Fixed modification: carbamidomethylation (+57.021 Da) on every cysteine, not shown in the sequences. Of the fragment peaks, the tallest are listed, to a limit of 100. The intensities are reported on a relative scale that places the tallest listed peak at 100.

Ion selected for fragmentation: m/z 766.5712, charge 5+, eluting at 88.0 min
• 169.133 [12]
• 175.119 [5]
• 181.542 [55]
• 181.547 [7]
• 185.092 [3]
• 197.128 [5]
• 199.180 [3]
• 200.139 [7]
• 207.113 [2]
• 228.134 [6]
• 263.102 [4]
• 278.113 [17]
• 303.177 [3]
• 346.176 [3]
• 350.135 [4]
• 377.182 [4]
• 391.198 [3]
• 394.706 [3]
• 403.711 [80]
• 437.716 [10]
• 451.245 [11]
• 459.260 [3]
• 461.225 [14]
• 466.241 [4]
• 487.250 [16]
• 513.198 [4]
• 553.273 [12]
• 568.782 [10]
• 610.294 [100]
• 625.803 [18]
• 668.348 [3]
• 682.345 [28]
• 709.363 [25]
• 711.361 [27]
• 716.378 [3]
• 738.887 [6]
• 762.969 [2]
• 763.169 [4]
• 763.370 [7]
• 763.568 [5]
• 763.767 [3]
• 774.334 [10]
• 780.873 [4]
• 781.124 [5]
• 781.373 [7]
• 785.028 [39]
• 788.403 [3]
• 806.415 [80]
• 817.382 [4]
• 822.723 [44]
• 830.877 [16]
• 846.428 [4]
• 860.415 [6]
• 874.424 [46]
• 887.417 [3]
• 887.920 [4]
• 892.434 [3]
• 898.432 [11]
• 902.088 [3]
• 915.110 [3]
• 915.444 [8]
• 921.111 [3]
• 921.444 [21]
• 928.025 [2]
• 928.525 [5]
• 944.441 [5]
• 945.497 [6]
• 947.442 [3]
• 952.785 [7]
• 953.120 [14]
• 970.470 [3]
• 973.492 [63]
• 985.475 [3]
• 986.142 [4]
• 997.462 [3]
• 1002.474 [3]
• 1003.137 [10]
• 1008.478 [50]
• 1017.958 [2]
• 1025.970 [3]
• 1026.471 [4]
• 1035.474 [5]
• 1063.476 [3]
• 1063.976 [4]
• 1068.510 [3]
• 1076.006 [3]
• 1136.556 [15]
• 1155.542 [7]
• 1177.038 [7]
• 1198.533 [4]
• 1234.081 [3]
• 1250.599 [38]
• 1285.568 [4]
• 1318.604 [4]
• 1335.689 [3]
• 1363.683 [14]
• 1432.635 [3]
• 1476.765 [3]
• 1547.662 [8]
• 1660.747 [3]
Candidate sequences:
- RFFPYYVYNIIGGLDEEGKGAVYSFDPVGSYQR and a sodium ion in place of a proton (+21.982 Da), position not fixed by the fragments - probable
From protein: Proteasome subunit beta type-1 (PSMB1, P20618) | Organism: Homo sapiens
Fragment matches: int(PV-CO) (169.133), y1 (175.119), int(PV) (197.128), int(NI-CO) (200.139), int(NI) (228.134), int(FD) (263.102), int(YN) (278.113), y2 (303.177), y6-H2O²⁺ (346.176), int(SFD) (350.135), int(VYN) (377.182), int(YNI) (391.198), y7-H2O²⁺ (394.706), y7²⁺ (403.711), b6²⁺ (437.716), b3 (451.245), y8²⁺ (461.225), y3 (466.241), b7²⁺ (487.250), int(YSFD) (513.198), y4 (553.273), b8²⁺ (568.782), y5 (610.294), b9²⁺ (625.803), b10²⁺ (682.345), y6 (709.363), b5 (711.361), b11²⁺ (738.887), parent-H2O⁵⁺ (762.969), parent-NH3⁵⁺ (763.169), parent-NH3⁵⁺ M+1 (763.370), parent-NH3⁵⁺ M+2 (763.568), parent-NH3⁵⁺ M+3 (763.767), y22³⁺ (785.028), y7-H2O (788.403), y7 (806.415), y23³⁺ (822.723), a6 (846.428), y24³⁺ (860.415), b6 (874.424), y25³⁺ (898.432), b24³⁺ (921.111), y8 (921.444), a7 (945.497), y26³⁺ (952.785), y26³⁺ M+1 (953.120), b7 (973.492), b16²⁺ (985.475), b26³⁺ (1008.478), y19²⁺ (1063.476), y19²⁺ M+1 (1063.976), y9 (1068.510), b8 (1136.556), y10 (1155.542), y22²⁺ (1177.038), b9 (1250.599), y11 (1318.604), a10 (1335.689), b10 (1363.683), b11 (1476.765)

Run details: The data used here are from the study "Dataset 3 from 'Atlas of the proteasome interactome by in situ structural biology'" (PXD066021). The biological source of the sample is Homo sapiens. For digestion, trypsin was used. The instrument was Orbitrap Eclipse.